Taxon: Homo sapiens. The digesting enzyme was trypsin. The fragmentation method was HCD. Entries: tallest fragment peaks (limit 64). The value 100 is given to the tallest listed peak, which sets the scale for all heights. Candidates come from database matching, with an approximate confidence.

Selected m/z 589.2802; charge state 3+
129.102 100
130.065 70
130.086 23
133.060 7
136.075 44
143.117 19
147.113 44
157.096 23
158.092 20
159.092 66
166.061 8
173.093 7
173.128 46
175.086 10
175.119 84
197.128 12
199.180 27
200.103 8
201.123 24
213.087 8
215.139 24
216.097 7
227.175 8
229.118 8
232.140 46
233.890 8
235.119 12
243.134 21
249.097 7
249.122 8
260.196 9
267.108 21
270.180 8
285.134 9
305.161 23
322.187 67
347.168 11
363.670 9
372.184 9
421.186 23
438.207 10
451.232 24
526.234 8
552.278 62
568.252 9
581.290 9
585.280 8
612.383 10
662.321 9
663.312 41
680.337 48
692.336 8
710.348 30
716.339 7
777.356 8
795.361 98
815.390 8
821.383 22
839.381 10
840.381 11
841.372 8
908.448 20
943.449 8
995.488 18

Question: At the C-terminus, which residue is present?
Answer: That is arginine (R).

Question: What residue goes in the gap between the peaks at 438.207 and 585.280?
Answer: Subtraction gives 147.073, which matches the residue mass of phenylalanine (F) (147.068).

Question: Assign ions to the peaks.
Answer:
175.119,y1
322.187,y2
451.232,y3
552.278,y4
680.337,y5
795.361,y6
908.448,y7
995.488,y8
438.207,b3
585.280,b4
158.092,y1-NH3
305.161,y2-NH3
662.321,y5-H2O
663.312,y5-NH3
777.356,y6-H2O
421.186,b3-NH3
568.252,b4-NH3
840.381,b6-H2O
841.372,b6-NH3
173.128,int(SI-CO)
201.123,int(SI)
229.118,int(ID)
249.097,int(EH-H2O)
267.108,int(EH)
285.134,int(HF)
159.092,immonium W

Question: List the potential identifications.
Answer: (carb)-KEHFWSIDQTEFR
Posterior probability: 0.99

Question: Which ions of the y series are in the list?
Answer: y1, y2, y3, y4, y5, y6, y7 and y8.

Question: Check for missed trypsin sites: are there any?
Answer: 1 (after K1).

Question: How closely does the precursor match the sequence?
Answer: The computed m/z is 589.2813; the error is therefore -1.8 ppm.